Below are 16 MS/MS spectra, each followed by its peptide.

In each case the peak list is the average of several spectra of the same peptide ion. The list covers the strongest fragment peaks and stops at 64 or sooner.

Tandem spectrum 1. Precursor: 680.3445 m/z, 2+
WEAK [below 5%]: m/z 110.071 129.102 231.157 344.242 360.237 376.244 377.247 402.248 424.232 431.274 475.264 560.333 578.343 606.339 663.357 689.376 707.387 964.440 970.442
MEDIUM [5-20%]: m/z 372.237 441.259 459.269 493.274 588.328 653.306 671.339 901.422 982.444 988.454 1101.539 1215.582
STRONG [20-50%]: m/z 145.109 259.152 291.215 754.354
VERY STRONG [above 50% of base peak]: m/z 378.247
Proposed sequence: [+144.1021]-NLSFTC[+57.0215]DSK[+144.1021] (99%)
Intensity explained: 93% | Cleavages seen: 8 of 8 | Taxon: Plasmodium falciparum
Explained peaks: 378.247 (y2+) | 291.215 (y1+) | 259.152 (b1+) | 754.354 (y5+) | 145.109 (intact tag) | 441.259 (b3-H2O+) | 653.306 (y4+) | 988.454 (y7+) | 901.422 (y6+) | 493.274 (y3+) | 588.328 (b4-H2O+) | 459.269 (b3+) | 982.444 (b7+) | 372.237 (b2+) | 671.339 (precursor-H2O++) | 1101.539 (y8+) | 578.343 (a4+) | 344.242 (a2+) | 231.157 (a1+) | 689.376 (b5-H2O+) | 360.237 (y2-H2O+) | 606.339 (b4+) | 431.274 (a3+) | 475.264 (y3-H2O+) | 707.387 (b5+) | 970.442 (y7-H2O+) | 964.440 (b7-H2O+)

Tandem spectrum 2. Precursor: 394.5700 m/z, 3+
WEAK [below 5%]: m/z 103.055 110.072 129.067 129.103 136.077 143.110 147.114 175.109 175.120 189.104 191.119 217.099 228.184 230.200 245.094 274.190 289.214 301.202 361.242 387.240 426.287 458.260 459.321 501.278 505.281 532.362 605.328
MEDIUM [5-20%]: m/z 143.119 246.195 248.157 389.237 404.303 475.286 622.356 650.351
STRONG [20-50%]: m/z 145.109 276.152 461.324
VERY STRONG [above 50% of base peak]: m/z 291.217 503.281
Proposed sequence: [+144.1021]-MLNFAGIK[+144.1021] (99%)
Intensity explained: 82% | Cleavages seen: 7 of 7
Explained peaks: 291.217 (y1+) | 503.281 (b3+) | 461.324 (y3+) | 145.109 (intact tag) | 276.152 (b1+) | 389.237 (b2+) | 404.303 (y2+) | 475.286 (a3+) | 650.351 (b4+) | 248.157 (a1+) | 622.356 (a4+) | 532.362 (y4+) | 361.242 (a2+) | 274.190 (y1-NH3+) | 129.067 (internal AG)

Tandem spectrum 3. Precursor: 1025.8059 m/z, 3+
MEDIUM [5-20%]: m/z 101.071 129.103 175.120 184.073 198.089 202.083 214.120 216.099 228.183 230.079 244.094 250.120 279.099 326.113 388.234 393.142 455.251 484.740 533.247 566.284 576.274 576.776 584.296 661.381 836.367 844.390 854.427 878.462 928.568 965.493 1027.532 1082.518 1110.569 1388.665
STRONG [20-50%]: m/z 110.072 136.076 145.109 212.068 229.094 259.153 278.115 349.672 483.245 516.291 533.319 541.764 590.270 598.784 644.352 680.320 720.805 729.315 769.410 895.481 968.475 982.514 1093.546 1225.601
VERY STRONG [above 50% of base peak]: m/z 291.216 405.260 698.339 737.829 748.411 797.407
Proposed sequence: [+144.1021]-NSHTNVGNNNYDVNYDQSFSQQNK[+144.1021] (99%)
Intensity explained: 88% | Cleavages seen: 21 of 23
Explained peaks: 291.216 (y1+) | 405.260 (y2+) | 748.411 (y5+) | 797.407 (b6+) | 698.339 (b5+) | 737.829 (b12++) | 136.076 (imm Y) | 729.315 (b12-NH3++) | 229.094 (internal NN) | 982.514 (y7+) | 145.109 (intact tag) | 110.072 (imm H) | 895.481 (y6+) | 598.784 (b10++) | 483.245 (b3+) | 590.270 (b10-NH3++) | 259.153 (b1+) | 516.291 (y3-NH3+) | 1093.546 (y8-NH3+) | 533.319 (y3+) | 278.115 (internal NY) | 680.320 (b11++) | 1225.601 (y9+) | 644.352 (y4-NH3+) | 349.672 (b5++) | 541.764 (b9++) | 769.410 (a6+) | 968.475 (b8+) | 455.251 (a3+) | 250.120 (internal NY-CO) | 244.094 (internal DQ) | 216.099 (internal TN) | 484.740 (b8++) | 854.427 (b7+) | 584.296 (b4+) | 1110.569 (y8+) | 661.381 (y4+) | 533.247 (b9-NH3++) | 1082.518 (b9+) | 566.284 (b4-H2O+) | 214.120 (internal NV) | 388.234 (y2-NH3+) | 101.071 (imm Q) | 1388.665 (y10+) | 198.089 (internal TN-H2O) | 393.142 (internal NYD) | 965.493 (y7-NH3+) | 878.462 (y6-NH3+) | 279.099 (internal YD) | 844.390 (b14++)

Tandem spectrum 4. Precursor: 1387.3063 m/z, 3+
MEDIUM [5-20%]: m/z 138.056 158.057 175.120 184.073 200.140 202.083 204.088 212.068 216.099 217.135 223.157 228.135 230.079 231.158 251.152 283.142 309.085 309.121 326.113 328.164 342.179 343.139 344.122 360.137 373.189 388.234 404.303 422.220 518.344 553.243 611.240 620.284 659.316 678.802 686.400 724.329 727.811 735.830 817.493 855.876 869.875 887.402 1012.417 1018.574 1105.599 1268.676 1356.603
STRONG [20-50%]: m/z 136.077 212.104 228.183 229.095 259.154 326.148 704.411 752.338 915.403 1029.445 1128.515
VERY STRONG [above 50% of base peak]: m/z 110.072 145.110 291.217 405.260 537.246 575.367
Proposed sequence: [+144.1021]-NYDTNYNVNNNMHIPNNPFQNNDYSSNIEGINK[+144.1021] (99%)
Intensity explained: 82% | Cleavages seen: 18 of 32
Explained peaks: 291.217 (y1+) | 110.072 (imm H) | 405.260 (y2+) | 537.246 (b3+) | 575.367 (y4+) | 145.110 (intact tag) | 229.095 (internal NN) | 259.154 (b1+) | 752.338 (b5+) | 1029.445 (b7+) | 704.411 (y5+) | 915.403 (b6+) | 136.077 (imm Y) | 1128.515 (b8+) | 326.148 (internal PNN) | 212.104 (internal PN) | 388.234 (y2-NH3+) | 422.220 (b2+) | 343.139 (internal NNN) | 184.073 (internal SN-H2O) | 373.189 (internal PFQ) | 620.284 (b4-H2O+) | 1268.676 (y10+) | 230.079 (internal ND) | 251.152 (internal HI) | 360.137 (internal NNM) | 817.493 (y6+) | 1018.574 (y8+) | 202.083 (internal SN) | 686.400 (y5-H2O+) | 887.402 (a6+) | 1012.417 (b7-NH3+) | 518.344 (y3+) | 228.135 (internal NI) | 869.875 (b13++) | 216.099 (internal TN) | 1105.599 (y9+) | 223.157 (internal HI-CO) | 328.164 (internal NVN) | 344.122 (internal NND) | 200.140 (internal NI-CO) | 1356.603 (b10+) | 231.158 (a1+)

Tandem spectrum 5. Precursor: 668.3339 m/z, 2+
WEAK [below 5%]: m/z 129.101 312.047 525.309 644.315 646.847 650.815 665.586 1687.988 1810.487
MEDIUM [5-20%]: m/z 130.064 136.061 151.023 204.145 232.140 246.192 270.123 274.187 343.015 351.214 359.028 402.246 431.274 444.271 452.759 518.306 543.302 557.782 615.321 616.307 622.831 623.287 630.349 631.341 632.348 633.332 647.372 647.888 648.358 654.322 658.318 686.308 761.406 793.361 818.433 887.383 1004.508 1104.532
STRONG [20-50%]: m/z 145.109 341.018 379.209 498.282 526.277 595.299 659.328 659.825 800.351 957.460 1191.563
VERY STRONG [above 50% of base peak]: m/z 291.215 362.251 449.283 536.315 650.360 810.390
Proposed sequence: [+144.1021]-SFFC[+57.0215]NSSAK[+144.1021] (99%)
Intensity explained: 74% | Cleavages seen: 8 of 8
Explained peaks: 291.215 (y1+) | 650.360 (y5+) | 810.390 (y6+) | 362.251 (y2+) | 536.315 (y4+) | 449.283 (y3+) | 659.825 (precursor-NH3++) | 498.282 (a3+) | 659.328 (precursor-H2O++) | 526.277 (b3+) | 145.109 (intact tag) | 957.460 (y7+) | 379.209 (b2+) | 800.351 (b5+) | 232.140 (b1+) | 686.308 (b4+) | 1104.532 (y8+) | 658.318 (a4+) | 204.145 (a1+) | 633.332 (y5-NH3+) | 793.361 (y6-NH3+) | 351.214 (a2+) | 887.383 (b6+) | 632.348 (y5-H2O+) | 431.274 (y3-H2O+) | 518.306 (y4-H2O+) | 274.187 (y1-NH3+)

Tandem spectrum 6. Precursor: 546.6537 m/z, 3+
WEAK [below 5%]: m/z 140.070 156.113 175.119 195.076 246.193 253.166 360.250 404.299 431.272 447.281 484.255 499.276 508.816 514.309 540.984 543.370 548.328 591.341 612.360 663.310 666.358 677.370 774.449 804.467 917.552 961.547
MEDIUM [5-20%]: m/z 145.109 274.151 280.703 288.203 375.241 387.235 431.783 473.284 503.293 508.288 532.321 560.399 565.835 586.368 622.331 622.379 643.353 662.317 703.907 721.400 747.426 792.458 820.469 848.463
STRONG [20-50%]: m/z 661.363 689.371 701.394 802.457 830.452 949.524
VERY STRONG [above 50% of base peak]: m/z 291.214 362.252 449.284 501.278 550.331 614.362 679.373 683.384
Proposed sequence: [+144.1021]-SYINVIEDLRK[+144.1021] (90%)
Intensity explained: 15% | Cleavages seen: 8 of 10
Explained peaks: 291.214 (y1+) | 622.331 (b4+) | 145.109 (intact tag) | 280.703 (y3++) | 560.399 (y3+) | 721.400 (b5+) | 565.835 (y8++) | 622.379 (y9++) | 703.907 (y10++) | 508.288 (b3+) | 917.552 (y6+) | 804.467 (y5+) | 508.816 (y7++) | 543.370 (y3-NH3+)

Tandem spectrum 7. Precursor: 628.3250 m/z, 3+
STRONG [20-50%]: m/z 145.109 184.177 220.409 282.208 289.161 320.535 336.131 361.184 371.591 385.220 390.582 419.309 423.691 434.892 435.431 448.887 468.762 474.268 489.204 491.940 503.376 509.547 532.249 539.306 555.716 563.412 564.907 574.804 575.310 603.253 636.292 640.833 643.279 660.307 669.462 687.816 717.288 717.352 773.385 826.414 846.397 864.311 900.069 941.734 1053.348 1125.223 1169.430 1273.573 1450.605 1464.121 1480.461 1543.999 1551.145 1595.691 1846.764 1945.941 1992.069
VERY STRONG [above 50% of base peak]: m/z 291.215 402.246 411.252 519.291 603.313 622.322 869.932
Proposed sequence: [+144.1021]-SELENETDEEK[+144.1021]K[+144.1021] (99%)
Intensity explained: 41% | Cleavages seen: 10 of 11
Explained peaks: 519.291 (y6++) | 622.322 (precursor-H2O+++) | 402.246 (y4-H2O++) | 411.252 (y4++) | 603.313 (b4+) | 291.215 (y1+) | 640.833 (y8++) | 563.412 (y2+) | 282.208 (y2++) | 361.184 (b2+) | 717.352 (b5+) | 846.397 (b6+) | 145.109 (intact tag) | 826.414 (y11++) | 474.268 (b3+) | 575.310 (a4+) | 574.804 (y7-H2O++) | 468.762 (y5++)

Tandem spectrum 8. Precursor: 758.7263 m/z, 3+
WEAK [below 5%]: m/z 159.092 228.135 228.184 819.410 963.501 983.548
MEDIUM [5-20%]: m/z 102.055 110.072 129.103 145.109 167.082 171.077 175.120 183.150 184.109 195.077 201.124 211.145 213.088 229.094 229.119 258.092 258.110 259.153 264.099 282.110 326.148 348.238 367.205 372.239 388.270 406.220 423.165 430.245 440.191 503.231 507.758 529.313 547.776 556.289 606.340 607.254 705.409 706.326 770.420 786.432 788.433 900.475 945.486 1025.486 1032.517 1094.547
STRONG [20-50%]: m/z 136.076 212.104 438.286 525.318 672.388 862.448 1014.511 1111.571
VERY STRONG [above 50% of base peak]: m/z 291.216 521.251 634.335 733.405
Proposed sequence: [+144.1021]-NFDLVETSLPNNNFSFK[+144.1021] (99%)
Intensity explained: 75% | Cleavages seen: 15 of 16
Explained peaks: 634.335 (b4+) | 521.251 (b3+) | 733.405 (b5+) | 291.216 (y1+) | 525.318 (y3+) | 1111.571 (y8+) | 438.286 (y2+) | 862.448 (b6+) | 212.104 (internal PN) | 1014.511 (y7+) | 672.388 (y4+) | 145.109 (intact tag) | 102.055 (imm E) | 556.289 (y8++) | 786.432 (y5+) | 1032.517 (b8-H2O+) | 900.475 (y6+) | 1094.547 (y8-NH3+) | 259.153 (b1+) | 326.148 (internal PNN) | 945.486 (b7-H2O+) | 705.409 (a5+) | 547.776 (y8-NH3++) | 183.150 (internal LP-CO) | 440.191 (internal PNNN) | 606.340 (a4+) | 229.119 (internal DL) | 229.094 (internal NN) | 406.220 (b2+) | 201.124 (internal SL) | 507.758 (y7++) | 184.109 (internal PN-CO) | 211.145 (internal LP) | 963.501 (b7+)

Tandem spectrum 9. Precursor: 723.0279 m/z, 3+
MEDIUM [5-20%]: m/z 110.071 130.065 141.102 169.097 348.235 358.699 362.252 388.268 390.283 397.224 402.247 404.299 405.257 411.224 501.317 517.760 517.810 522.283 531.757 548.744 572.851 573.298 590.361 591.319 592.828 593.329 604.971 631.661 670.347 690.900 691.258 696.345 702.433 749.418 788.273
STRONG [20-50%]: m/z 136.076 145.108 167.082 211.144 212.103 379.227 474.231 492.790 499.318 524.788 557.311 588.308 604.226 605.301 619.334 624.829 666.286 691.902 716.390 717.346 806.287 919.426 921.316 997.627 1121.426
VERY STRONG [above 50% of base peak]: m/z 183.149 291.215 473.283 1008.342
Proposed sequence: [+144.1021]-QK[+144.1021]M[+15.9949]ELNEAW[+15.9949]EDLQGR (90%)
Intensity explained: 16% | Cleavages seen: 6 of 14
Explained peaks: 473.283 (y4+) | 588.308 (y5+) | 717.346 (y6+) | 145.108 (intact tag) | 524.788 (b6++) | 624.829 (b8++) | 919.426 (y7+) | 411.224 (b4++)

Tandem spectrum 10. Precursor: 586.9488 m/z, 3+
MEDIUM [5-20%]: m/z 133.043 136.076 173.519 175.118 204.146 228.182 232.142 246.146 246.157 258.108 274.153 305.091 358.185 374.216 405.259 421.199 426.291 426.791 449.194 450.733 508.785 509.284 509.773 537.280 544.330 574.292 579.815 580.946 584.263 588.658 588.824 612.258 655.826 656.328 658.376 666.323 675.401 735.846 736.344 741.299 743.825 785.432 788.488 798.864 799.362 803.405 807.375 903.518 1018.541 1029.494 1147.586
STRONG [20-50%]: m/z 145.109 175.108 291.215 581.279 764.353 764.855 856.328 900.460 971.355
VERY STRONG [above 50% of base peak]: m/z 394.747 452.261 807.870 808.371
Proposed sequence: [+144.1021]-SGC[+57.0215]YEDDINRNK[+144.1021] (99%)
Intensity explained: 53% | Cleavages seen: 10 of 11
Explained peaks: 394.747 (y5++) | 452.261 (y6++) | 971.355 (b7+) | 145.109 (intact tag) | 764.855 (y11++ isotope) | 291.215 (y1+) | 764.353 (y11++) | 856.328 (b6+) | 581.279 (precursor-NH3+++) | 509.773 (y7++) | 136.076 (imm Y) | 449.194 (b3+) | 232.142 (b1+) | 405.259 (y2+) | 656.328 (y9++ isotope) | 658.376 (y4-NH3+) | 580.946 (precursor-H2O+++) | 204.146 (a1+) | 736.344 (y10++ isotope) | 741.299 (b5+) | 612.258 (b4+) | 655.826 (y9++) | 1147.586 (y8+) | 788.488 (y5+) | 574.292 (y8++) | 544.330 (y3-NH3+) | 1018.541 (y7+) | 133.043 (imm C(cam)) | 421.199 (a3+) | 903.518 (y6+) | 735.846 (y10++) | 675.401 (y4+) | 584.263 (a4+)

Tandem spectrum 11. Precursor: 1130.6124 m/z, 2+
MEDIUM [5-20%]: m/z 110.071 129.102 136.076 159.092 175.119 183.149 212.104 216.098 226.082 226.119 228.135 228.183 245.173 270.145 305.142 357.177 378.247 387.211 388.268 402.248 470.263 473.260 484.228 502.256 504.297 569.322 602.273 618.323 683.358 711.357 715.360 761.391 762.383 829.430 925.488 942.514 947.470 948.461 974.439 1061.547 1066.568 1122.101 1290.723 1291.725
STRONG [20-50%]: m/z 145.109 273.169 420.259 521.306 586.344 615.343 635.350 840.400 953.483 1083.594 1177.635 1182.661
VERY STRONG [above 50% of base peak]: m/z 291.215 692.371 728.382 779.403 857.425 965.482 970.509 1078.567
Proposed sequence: [+144.1021]-QNNLNELIVLWSGNTEK[+144.1021] (99%)
Intensity explained: 81% | Cleavages seen: 14 of 16 | Taxon: Plasmodium falciparum
Explained peaks: 291.215 (y1+) | 857.425 (b6+) | 779.403 (y6+) | 970.509 (b7+) | 965.482 (y7+) | 1078.567 (y8+) | 728.382 (b5+) | 692.371 (y5+) | 521.306 (y3+) | 1083.594 (b8+) | 1177.635 (y9+) | 145.109 (intact tag) | 420.259 (y2+) | 273.169 (b1+) | 953.483 (b7-NH3+) | 1182.661 (b9+) | 635.350 (y4+) | 840.400 (b6-NH3+) | 402.248 (y2-H2O+) | 387.211 (b2+) | 1291.725 (y10+ isotope) | 473.260 (a3+) | 1290.723 (y10+) | 1066.568 (b8-NH3+) | 711.357 (b5-NH3+) | 1122.101 (precursor-NH3++) | 357.177 (internal LNE) | 484.228 (b3-NH3+) | 829.430 (a6+) | 216.098 (internal NT) | 948.461 (y7-NH3+) | 761.391 (y6-H2O+) | 228.135 (internal NL) | 159.092 (imm W) | 942.514 (a7+) | 470.263 (internal LNEL) | 245.173 (a1+) | 947.470 (y7-H2O+) | 762.383 (y6-NH3+) | 618.323 (y4-NH3+) | 1061.547 (y8-NH3+)

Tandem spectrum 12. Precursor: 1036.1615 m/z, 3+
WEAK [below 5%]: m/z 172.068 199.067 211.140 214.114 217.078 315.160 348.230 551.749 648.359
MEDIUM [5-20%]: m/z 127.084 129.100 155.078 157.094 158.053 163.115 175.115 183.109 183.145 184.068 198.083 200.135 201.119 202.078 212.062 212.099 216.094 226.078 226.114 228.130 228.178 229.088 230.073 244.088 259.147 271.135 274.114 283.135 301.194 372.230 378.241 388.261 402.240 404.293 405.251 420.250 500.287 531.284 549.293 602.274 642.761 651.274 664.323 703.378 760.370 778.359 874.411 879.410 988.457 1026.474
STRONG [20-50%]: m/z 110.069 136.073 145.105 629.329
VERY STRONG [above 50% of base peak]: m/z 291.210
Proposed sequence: [+144.1021]-NIQEMNNNTDAFVISNM[+15.9949]FTNVEEK[+144.1021] (90%)
Intensity explained: 38% | Cleavages seen: 11 of 23
Explained peaks: 291.210 (y1+) | 145.105 (intact tag) | 629.329 (b4+) | 500.287 (b3+) | 420.250 (y2+) | 549.293 (y3+) | 760.370 (b5+) | 372.230 (b2+) | 402.240 (y2-H2O+) | 259.147 (b1+) | 874.411 (b6+) | 531.284 (y3-H2O+) | 988.457 (b7+) | 648.359 (y4+) | 315.160 (internal ISN)

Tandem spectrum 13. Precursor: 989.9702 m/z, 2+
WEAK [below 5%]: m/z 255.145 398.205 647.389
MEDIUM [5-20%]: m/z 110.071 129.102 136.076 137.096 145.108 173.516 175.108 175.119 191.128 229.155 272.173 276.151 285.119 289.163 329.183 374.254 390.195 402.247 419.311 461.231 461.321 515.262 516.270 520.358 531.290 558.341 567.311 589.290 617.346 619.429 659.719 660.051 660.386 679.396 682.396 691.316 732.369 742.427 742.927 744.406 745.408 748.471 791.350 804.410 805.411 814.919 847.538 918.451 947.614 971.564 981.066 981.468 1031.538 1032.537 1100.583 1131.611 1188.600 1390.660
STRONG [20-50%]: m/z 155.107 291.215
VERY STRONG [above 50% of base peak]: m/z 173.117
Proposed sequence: [+144.1021]-MNAQSDIIDDDMLTPR (99%)
Intensity explained: 20% | Cleavages seen: 9 of 15
Explained peaks: 617.346 (y5+) | 145.108 (intact tag) | 791.350 (b6+) | 461.231 (b3+) | 589.290 (b4+) | 732.369 (y6+) | 175.119 (y1+) | 1390.660 (y12+) | 390.195 (b2+) | 1188.600 (y10+) | 272.173 (y2+) | 276.151 (b1+) | 981.468 (precursor-NH3++) | 255.145 (y2-NH3+)

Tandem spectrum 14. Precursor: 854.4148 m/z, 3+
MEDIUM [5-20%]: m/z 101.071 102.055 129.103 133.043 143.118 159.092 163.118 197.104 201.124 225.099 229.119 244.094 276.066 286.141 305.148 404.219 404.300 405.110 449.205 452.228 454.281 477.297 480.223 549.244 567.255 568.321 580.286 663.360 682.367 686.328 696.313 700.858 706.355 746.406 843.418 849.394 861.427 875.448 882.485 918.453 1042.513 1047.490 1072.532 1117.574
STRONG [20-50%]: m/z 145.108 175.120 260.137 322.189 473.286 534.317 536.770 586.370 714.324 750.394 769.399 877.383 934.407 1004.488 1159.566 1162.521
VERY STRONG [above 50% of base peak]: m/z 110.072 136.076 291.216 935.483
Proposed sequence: [+144.1021]-NGYSFYGIDLQSHGQSEGWK[+144.1021] (99%)
Intensity explained: 46% | Cleavages seen: 9 of 19
Explained peaks: 291.216 (y1+) | 110.072 (imm H) | 136.076 (imm Y) | 534.317 (y3+) | 750.394 (y5+) | 145.108 (intact tag) | 1159.566 (y9+) | 536.770 (y8++) | 1072.532 (y8+) | 696.313 (b5-NH3+) | 229.119 (internal ID) | 225.099 (internal SH) | 286.141 (internal GID) | 201.124 (internal ID-CO) | 477.297 (y2+) | 159.092 (imm W) | 549.244 (b4-NH3+) | 663.360 (y4+) | 861.427 (y6-NH3+) | 449.205 (internal YGID) | 700.858 (y11++) | 580.286 (y9++) | 918.453 (y7-NH3+) | 102.055 (imm E) | 101.071 (imm Q) | 197.104 (internal SH-CO) | 843.418 (y14++)

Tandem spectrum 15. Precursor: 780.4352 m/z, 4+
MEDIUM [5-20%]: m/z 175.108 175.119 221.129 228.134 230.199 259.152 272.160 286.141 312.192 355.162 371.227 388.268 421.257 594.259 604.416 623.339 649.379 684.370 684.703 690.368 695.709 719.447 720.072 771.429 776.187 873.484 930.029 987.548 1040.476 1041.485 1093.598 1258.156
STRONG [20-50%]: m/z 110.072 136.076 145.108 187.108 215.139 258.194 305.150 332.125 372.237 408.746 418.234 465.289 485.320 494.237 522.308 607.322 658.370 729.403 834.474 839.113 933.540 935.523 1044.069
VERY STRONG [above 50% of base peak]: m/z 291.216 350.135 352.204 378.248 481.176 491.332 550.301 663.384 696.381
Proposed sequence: [+144.1021]-NGK[+144.1021]DIINSDNNK[+144.1021]INNVVDDIISK[+144.1021] (99%)
Intensity explained: 43% | Cleavages seen: 17 of 22
Explained peaks: 378.248 (y2+) | 696.381 (b15+++) | 291.216 (y1+) | 491.332 (y3+) | 352.204 (b4++) | 834.474 (y6+) | 729.403 (b16+++) | 145.108 (intact tag) | 408.746 (b5++) | 522.308 (b7++) | 933.540 (y7+) | 1044.069 (b15++) | 658.370 (b14+++) | 839.113 (b19+++) | 465.289 (b6++) | 719.447 (y5+) | 604.416 (y4+) | 623.339 (b9++) | 1093.598 (b16++) | 1258.156 (b19++) | 776.187 (precursor-NH3++++) | 873.484 (b12++) | 228.134 (internal IN) | 930.029 (b13++) | 259.152 (b1+)

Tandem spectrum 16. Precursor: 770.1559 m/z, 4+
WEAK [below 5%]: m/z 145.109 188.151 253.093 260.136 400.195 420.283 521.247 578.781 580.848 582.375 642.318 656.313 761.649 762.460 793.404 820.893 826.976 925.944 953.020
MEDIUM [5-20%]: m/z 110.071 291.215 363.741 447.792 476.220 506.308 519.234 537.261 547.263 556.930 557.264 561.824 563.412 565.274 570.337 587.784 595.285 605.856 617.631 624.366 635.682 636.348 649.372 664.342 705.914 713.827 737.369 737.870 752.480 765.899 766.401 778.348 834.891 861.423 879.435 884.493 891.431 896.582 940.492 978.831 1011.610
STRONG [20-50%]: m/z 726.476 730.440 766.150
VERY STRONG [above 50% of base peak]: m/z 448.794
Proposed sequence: [+144.1021]-NGTFVQSHGTHDELLSAQDGIYK[+144.1021]K[+144.1021] (99%)
Intensity explained: 57% | Cleavages seen: 15 of 23 | Taxon: Plasmodium falciparum
Explained peaks: 448.794 (y5++) | 726.476 (y3+) | 766.150 (precursor-NH3++++ isotope) | 291.215 (y1+) | 896.582 (y5+) | 563.412 (y2+) | 766.401 (precursor-NH3++++ 2nd isotope) | 649.372 (y9++) | 765.899 (precursor-NH3++++) | 363.741 (y3++) | 605.856 (y8++) | 705.914 (y10++) | 561.824 (y7-NH3++) | 570.337 (y7++) | 1011.610 (y6+) | 506.308 (y6++) | 547.263 (b4-NH3+) | 884.493 (y13++) | 861.423 (b7-NH3+) | 635.682 (y14+++) | 940.492 (y23+++) | 110.071 (imm H) | 826.976 (y12++) | 953.020 (y14++) | 400.195 (b3-NH3+) | 925.944 (b16-NH3++) | 145.109 (intact tag) | 420.283 (y4++) | 762.460 (y11++) | 578.781 (b10-NH3++) | 253.093 (internal HD)

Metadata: The sample originates from Plasmodium falciparum. Acquired with HCD fragmentation.